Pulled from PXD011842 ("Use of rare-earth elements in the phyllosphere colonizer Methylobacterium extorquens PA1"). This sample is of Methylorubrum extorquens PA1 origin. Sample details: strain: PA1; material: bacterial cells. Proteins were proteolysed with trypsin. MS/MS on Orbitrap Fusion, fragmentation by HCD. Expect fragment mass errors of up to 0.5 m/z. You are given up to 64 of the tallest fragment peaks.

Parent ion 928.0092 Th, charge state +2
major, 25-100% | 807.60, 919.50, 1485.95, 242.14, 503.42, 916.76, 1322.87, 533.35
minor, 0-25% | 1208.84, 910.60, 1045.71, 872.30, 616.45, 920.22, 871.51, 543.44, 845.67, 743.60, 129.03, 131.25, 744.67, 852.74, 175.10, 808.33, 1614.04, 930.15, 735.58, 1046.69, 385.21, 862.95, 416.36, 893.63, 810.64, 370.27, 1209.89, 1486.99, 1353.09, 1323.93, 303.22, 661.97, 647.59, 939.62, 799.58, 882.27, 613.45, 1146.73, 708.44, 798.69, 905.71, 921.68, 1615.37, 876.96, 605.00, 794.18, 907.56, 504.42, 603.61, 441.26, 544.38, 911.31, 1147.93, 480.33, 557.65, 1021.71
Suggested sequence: IQKYNYEATKLSIQR 0.99
Chemical formula: C83H135N23O25
Theoretical neutral mass: 1853.9999 Da
Matched intensity: 66%
Backbone bonds with an ion: 12 of 14
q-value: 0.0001
Species: Methylorubrum extorquens
Measured neutral mass: 1854.004 Da
Explained peaks: b2 (242.14), y2 (303.22), b3 (370.27), y3 (416.36), y4 (503.42), y4 iso1 (504.42), b4 (533.35), y10++ (605.00), y5 (616.45), b5 (647.59), y11++ (661.97), y12++ (743.60), y13-H2O++ (798.69), y13++ (807.60), b6 (810.64), y7 (845.67), y14++ (871.51), y8 (916.76), precursor-H2O++ (919.50), b7-H2O (921.68), b7 (939.62), y9 (1045.71), y9 iso1 (1046.69), y10 (1208.84), y10 iso1 (1209.89), y11 (1322.87), y11 iso1 (1323.93), y12 (1485.95), y12 iso1 (1486.99), y13 (1614.04)